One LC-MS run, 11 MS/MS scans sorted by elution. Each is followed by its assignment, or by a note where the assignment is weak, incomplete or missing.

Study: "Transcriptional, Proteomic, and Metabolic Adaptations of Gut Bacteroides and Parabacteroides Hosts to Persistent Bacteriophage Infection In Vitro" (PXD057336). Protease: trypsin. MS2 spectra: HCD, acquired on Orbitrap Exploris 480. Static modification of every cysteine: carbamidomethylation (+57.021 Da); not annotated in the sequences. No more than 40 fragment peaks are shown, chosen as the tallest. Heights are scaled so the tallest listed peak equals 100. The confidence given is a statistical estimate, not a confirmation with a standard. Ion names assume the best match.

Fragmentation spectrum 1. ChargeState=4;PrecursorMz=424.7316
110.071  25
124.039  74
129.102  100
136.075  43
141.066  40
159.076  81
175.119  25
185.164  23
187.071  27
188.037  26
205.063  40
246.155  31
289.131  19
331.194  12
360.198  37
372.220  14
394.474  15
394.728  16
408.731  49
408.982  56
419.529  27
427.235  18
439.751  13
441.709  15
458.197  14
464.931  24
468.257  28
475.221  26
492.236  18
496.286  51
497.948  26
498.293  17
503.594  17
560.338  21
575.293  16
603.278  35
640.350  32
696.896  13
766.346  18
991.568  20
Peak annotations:
y4 468.257
y9 991.568
y9^2+ 496.286
y9^3+ 331.194
y10^2+ +K 560.338
y11^2+ +C 640.350
y11^3+ 427.235
y12^2+ +L 696.896
y12^3+ 464.931
y13^3+ +V 497.948
b2 +GM(+15.99) 205.063
y1-H2O 129.102
b2-CH4SO 141.066
prec-CH4SO^4+ 408.731
Imm-H 110.071
prec-CH4SO^4+ isotope 408.982
What it could be: {"GM(+15.99)VLCKPGQIKPHSK": "highly likely"}
Mods: oxidation on M2 | Error: +0.8 ppm | Bond coverage: 6 of 14

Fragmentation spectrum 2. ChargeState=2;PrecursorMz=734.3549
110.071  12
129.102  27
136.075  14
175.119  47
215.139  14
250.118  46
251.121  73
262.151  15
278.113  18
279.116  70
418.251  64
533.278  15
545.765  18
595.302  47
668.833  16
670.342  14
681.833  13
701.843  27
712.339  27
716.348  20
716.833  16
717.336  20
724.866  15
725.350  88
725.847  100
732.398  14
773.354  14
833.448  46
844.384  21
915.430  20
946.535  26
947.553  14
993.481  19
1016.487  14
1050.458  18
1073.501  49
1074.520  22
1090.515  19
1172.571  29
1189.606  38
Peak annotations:
y1 +R 175.119
y2 +S 262.151
y3 +R 418.251
y4 +D 533.278
y10 1090.515
y10^2+ 545.765
y11^2+ +V 595.302
y12^2+ +F 668.833
b2 +MF 279.116
b10 1050.458
y6-NH3 773.354
y7-NH3 844.384
y8-NH3 915.430
y10-NH3 1073.501
y11-NH3 1172.571
a2 251.121
prec-H2O^2+ 725.350
prec-NH3^2+ 725.847
What it could be: {"MFVGTAAQEDRSR": "almost certain"}
Mods: none | Error: +1.1 ppm | Bond coverage: 7 of 12

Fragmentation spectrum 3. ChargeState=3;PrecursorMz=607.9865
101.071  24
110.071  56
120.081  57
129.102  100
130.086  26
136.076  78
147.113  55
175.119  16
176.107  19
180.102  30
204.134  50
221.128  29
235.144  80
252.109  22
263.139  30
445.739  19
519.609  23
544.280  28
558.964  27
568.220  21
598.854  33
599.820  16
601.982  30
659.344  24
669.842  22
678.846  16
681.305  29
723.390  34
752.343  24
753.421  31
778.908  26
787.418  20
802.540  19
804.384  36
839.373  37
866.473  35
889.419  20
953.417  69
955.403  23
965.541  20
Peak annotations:
y1 +K 147.113
y2 +G 204.134
y8^2+ 445.739
y12^2+ 659.344
y13^2+ +K 723.390
y14^2+ +Q 787.418
y15^3+ +T 558.964
b12^2+ 678.846
y1-H2O 129.102
y1-NH3 130.086
y14-NH3^2+ 778.908
b12-H2O^2+ 669.842
a2 221.128
prec-H2O^3+ 601.982
Imm-Q 101.071
Imm-H 110.071
Imm-F 120.081
Imm-Y 136.076
What it could be: {"FTQKLDQAHSVTYVGK": "almost certain"}
Mods: none | Error: -2.4 ppm | Bond coverage: 8 of 15
Probably mixed in: VYNSALNM(+15.99)CK (2+, m/z 608.28): b2 263.139, y4 568.220, y5 681.305, y6 752.343, y7 839.373, y8 953.417

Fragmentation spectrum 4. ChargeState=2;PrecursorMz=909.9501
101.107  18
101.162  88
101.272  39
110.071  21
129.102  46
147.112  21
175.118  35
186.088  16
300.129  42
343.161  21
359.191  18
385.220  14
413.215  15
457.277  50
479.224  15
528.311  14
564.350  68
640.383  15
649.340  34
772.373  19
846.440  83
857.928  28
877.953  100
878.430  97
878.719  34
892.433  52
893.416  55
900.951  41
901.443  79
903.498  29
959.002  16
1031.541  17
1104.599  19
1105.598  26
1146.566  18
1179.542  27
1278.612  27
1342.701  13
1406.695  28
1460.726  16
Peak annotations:
y1 +K 147.112
y4 +NM(+15.99)A 479.224
b2 +AN 186.088
y1-H2O 129.102
prec-CH4SO^2+ 877.953
prec-H2O^2+ 900.951
prec-NH3^2+ 901.443
Imm-K 101.107
What it could be: {"ANDIKVEQEDVVNM(+15.99)AK": "about even"}

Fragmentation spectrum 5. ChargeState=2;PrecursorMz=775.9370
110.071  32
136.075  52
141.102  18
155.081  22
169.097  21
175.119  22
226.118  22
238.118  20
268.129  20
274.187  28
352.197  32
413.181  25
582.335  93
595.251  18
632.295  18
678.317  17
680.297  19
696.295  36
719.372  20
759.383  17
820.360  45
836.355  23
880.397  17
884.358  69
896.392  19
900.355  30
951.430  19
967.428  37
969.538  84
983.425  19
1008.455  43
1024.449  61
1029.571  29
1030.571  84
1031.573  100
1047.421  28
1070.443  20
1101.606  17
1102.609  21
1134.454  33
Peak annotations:
y1 +R 175.119
y5 582.335
b8 969.538
What it could be: {"IREILTQDVPNPR": "about even"}
Probably mixed in: TLHPDNM(+15.99)AAGPASYGMTDTM(+15.99)GR (3+, m/z 776.00): b3 352.197, y5 595.251, b6 678.317, y6 696.295, y8 884.358, b8 896.392, b9 967.428, b10 1024.449, y9 1047.421, y10 1134.454

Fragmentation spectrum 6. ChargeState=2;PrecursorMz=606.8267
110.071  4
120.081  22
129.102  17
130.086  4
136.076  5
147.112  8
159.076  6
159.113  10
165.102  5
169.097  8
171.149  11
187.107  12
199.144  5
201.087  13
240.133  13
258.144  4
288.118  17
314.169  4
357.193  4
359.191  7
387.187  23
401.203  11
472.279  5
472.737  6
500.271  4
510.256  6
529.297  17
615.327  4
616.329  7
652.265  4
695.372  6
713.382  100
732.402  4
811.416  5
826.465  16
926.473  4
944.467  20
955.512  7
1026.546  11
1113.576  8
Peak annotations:
y1 +K 147.112
y5 529.297
y6 +S 616.329
y7 +P 713.382
y7^2+ 357.193
y8 +I 826.465
y9 +E 955.512
y10 +A 1026.546
y11 +S 1113.576
b2 +VS 187.107
b3 +A 258.144
b4 +E 387.187
b5 +I 500.271
y1-H2O 129.102
y1-NH3 130.086
y7-H2O 695.372
b2-H2O 169.097
b3-H2O 240.133
a2 159.113
a4 359.191
a5 472.279
int SA 159.076
int AE 201.087
int SAE 288.118
int AEI 314.169
int SAEI 401.203
int PSPVE 510.256
What it could be: {"VSAEIPSPVEGK": "almost certain"}
Mods: none | Error: -0.8 ppm | Bond coverage: 8 of 11

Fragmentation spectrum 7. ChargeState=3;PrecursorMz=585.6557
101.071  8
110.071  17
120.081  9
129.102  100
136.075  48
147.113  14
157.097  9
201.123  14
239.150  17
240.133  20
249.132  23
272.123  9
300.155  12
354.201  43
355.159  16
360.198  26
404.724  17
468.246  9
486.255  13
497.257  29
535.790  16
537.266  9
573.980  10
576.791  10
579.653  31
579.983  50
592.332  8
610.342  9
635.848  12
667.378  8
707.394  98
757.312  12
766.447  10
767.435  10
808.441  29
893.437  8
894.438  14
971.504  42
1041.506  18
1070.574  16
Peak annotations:
y4 360.198
y5 +H 497.257
y5^2+ 249.132
y6 +L 610.342
y7 +P 707.394
y7^2+ 354.201
y8 +T 808.441
y8^2+ 404.724
y9 +Y 971.504
y9^2+ 486.255
y10 +V 1070.574
y10^2+ 535.790
y11^2+ +I 592.332
y12^2+ +S 635.848
b2-H2O 239.150
b2-NH3 240.133
b2-H2O^2+ 120.081
b3-NH3 355.159
b4-NH3 468.246
b6-H2O 667.378
b7-H2O 766.447
b7-NH3 767.435
a1 101.071
prec-H2O^3+ 579.653
prec-NH3^3+ 579.983
int LS 201.123
Imm-H 110.071
Imm-Y 136.075
What it could be: {"QKDLSIVYTPLHGAGR": "almost certain"}
Mods: none | Error: -1.3 ppm | Bond coverage: 9 of 15

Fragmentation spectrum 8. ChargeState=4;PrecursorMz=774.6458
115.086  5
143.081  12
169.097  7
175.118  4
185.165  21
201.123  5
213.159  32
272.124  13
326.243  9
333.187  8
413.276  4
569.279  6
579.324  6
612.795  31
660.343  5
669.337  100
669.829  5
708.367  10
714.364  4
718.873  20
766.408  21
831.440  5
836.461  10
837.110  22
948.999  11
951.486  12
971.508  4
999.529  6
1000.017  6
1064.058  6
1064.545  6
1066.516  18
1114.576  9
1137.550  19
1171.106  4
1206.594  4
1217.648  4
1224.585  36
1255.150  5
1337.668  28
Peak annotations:
y17^2+ 948.999
y18^2+ +T 999.529
y19^2+ +E 1064.058
y20^2+ +T 1114.576
y21^2+ +L 1171.106
y23^2+ +PA 1255.150
y23^3+ 837.110
b2 +AA 143.081
b3 +E 272.124
b10-H2O 951.486
a2 115.086
What it could be: {"AAEVSEPALTETPAEEATKEEKPVEAIQK": "highly likely"}
Mods: none | Error: -0.5 ppm | Bond coverage: 8 of 28
Probably mixed in: LVLSADDKEFVGTR (2+, m/z 775.41): y1 175.118, b2 213.159, b3 326.243, y3 333.187, b4 413.276, y5 579.324, y6 708.367, b7 714.364, y7 836.461, b9 971.508, y9 1066.516, y10 1137.550, b11 1217.648, y11 1224.585, y12 1337.668

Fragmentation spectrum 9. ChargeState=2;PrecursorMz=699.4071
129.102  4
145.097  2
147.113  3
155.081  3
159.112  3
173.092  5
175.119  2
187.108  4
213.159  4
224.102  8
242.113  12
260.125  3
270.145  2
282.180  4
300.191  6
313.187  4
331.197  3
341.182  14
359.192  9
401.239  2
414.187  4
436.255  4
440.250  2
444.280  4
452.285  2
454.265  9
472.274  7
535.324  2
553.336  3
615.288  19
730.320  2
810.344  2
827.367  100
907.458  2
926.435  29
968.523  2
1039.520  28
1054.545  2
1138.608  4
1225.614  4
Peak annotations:
y1 +K 147.113
b9 968.523
b11 +LG 1138.608
y1-H2O 129.102
y3-NH3 300.191
What it could be: {"AIRDLAAQELGLK": "highly likely"}
Mods: none | Error: -3.0 ppm | Bond coverage: 3 of 12
Probably mixed in: ATSVLVPDGYGYR (2+, m/z 699.36): b2 173.092, y1 175.119, b3 260.125, b4 359.192, b5 472.274, y5 615.288, y6 730.320, y7 827.367, y8 926.435, y9 1039.520, y11 1225.614

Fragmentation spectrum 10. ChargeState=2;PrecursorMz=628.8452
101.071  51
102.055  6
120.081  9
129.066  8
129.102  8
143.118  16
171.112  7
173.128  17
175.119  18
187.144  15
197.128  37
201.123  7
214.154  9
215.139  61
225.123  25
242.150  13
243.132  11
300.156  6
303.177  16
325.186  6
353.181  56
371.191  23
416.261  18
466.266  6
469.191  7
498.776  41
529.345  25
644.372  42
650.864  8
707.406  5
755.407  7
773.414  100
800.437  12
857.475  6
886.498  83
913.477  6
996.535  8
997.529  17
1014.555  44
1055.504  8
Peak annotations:
y1 +R 175.119
y2 +Q 303.177
y3 +L 416.261
y4 +L 529.345
y5 +D 644.372
y6 +E 773.414
y7 +I 886.498
y8 +Q 1014.555
b2 +EI 243.132
b3 +Q 371.191
y6-H2O 755.407
y8-NH3 997.529
y8-H2O^2+ 498.776
b2-H2O 225.123
b3-H2O 353.181
b4-H2O 466.266
a1 102.055
a2 215.139
int IQ-CO 214.154
int IQ 242.150
Imm-Q 101.071
What it could be: {"EIQIEDLLQR": "almost certain"}
Mods: none | Error: -1.1 ppm | Bond coverage: 8 of 9

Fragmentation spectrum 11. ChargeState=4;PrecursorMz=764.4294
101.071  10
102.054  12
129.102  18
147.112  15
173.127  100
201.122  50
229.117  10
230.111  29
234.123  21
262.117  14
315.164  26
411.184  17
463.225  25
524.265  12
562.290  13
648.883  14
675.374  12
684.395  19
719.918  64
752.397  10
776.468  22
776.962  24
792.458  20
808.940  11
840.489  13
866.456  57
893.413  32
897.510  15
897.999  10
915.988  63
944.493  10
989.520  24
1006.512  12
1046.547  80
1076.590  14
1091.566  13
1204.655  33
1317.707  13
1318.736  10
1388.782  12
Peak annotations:
y1 +K 147.112
y12^2+ 648.883
y13^2+ +A 684.395
y14^2+ +A 719.918
y15^2+ +I 776.468
y16^2+ +Q 840.489
y17^2+ +N 897.510
b7 792.458
b10 +PDS 1091.566
b14^2+ 752.397
b15^2+ +I 808.940
y1-H2O 129.102
Imm-Q 101.071
Imm-E 102.054
What it could be: {"SDIIHLLPDSVANQIAAGEVIQRPASVIK": "highly likely"}
Mods: none | Error: +0.4 ppm | Bond coverage: 9 of 28